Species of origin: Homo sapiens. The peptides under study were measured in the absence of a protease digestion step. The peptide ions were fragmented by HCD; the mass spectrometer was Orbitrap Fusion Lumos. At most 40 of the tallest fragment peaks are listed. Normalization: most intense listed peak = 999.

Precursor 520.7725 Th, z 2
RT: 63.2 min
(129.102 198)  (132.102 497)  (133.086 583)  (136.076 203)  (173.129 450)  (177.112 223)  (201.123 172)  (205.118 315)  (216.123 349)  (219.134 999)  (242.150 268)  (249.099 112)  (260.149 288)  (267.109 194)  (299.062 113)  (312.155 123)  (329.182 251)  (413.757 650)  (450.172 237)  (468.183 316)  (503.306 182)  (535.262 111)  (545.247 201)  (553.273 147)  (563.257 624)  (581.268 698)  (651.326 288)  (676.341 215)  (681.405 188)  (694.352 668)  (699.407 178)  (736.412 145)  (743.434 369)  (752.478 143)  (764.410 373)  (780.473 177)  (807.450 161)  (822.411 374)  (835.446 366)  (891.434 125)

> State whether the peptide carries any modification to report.
Negative.

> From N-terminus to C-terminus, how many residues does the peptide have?
Length: 9 residues.

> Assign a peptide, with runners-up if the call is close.
EHNSILQSL 0.99

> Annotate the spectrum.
{"132.10": "y1", "219.13": "y2", "267.11": "b2", "468.18": "b4", "581.27": "b5", "694.35": "b6", "822.41": "b7", "201.12": "y2-18", "329.18": "y3-18", "249.10": "b2-18", "450.17": "b4-18", "563.26": "b5-18", "676.34": "b6-18", "891.43": "b8-18", "553.27": "a5", "242.15": "internal LQ"}

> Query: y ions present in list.
y1 and y2.